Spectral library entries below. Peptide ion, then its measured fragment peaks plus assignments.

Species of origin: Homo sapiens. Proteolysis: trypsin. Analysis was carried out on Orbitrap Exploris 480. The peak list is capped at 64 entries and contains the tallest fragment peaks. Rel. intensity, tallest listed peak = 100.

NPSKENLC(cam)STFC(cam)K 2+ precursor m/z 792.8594
1. 120.081[28] = imm. F
2. 129.102[70] = y1-H2O
3. 130.086[14] = y1-NH3
4. 133.043[29] = imm. C(cam)
5. 147.113[31] = y1
6. 165.102[6]
7. 171.076[8]
8. 184.108[32] = a2
9. 195.076[33] = b2-NH3
10. 198.124[7] = internal SK-H2O
11. 212.103[63] = b2
12. 216.134[25] = internal SK
13. 240.098[6]
14. 247.070[7]
15. 264.098[23]
16. 265.079[9]
17. 281.124[14] = b3-H2O
18. 282.108[22] = b3-NH3
19. 289.133[14] = y2-H2O
20. 290.115[7] = y2-NH3
21. 299.134[14] = b3
22. 307.143[88] = y2
23. 308.105[7] = internal FC(cam)
24. 313.187[17] = internal PSK
25. 351.166[10]
26. 374.181[6]
27. 375.166[10]
28. 392.193[16]
29. 393.177[10]
30. 410.204[7] = b4-NH3
31. 427.230[9] = b4
32. 442.234[7]
33. 454.211[39] = y3
34. 538.263[10] = b5-H2O
35. 539.247[14] = b5-NH3
36. 555.259[21] = y4
37. 556.271[21] = b5
38. 557.262[6]
39. 642.291[39] = y5
40. 643.796[24] = y10^2+
41. 653.287[6] = b6-NH3
42. 669.370[7]
43. 670.314[7] = b6
44. 678.307[12] = y11-H2O^2+
45. 687.312[28] = y11^2+
46. 726.834[10] = y12-H2O^2+
47. 727.329[16] = y12-NH3^2+
48. 735.839[78] = y12^2+
49. 766.365[9] = b7-NH3
50. 775.340[10]
51. 783.401[10] = b7
52. 783.856[16] = parent-H2O^2+
53. 784.350[46] = parent-NH3^2+
54. 785.307[6]
55. 802.321[64] = y6
56. 915.405[33] = y7
57. 943.431[6] = b8
58. 980.446[6]
59. 1012.426[8] = y8-NH3
60. 1029.448[66] = y8
61. 1140.483[17] = y9-H2O
62. 1158.491[100] = y9
63. 1286.584[44] = y10
64. 1373.620[34] = y11
Confidence: 99%